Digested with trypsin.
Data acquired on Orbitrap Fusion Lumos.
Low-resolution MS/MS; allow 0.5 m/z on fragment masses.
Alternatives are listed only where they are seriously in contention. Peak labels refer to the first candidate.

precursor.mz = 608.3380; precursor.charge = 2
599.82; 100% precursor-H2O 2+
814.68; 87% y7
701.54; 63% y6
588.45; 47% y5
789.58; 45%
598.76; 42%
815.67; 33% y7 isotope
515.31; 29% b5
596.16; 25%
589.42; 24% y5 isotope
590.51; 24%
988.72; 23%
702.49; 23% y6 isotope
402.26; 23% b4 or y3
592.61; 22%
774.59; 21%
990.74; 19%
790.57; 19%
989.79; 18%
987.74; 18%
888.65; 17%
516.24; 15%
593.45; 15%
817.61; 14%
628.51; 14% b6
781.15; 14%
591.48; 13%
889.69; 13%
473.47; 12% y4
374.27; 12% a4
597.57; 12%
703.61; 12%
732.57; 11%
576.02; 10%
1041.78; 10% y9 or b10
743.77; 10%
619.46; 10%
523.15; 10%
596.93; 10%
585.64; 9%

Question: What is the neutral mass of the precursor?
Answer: That works out to 1214.661 Da: (m/z − 1.00728) × 2.

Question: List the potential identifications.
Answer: SSNILLDANLR
ID confidence: firm

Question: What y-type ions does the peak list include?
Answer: y4, y5, y6 and y7.

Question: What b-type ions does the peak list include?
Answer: b5 and b6.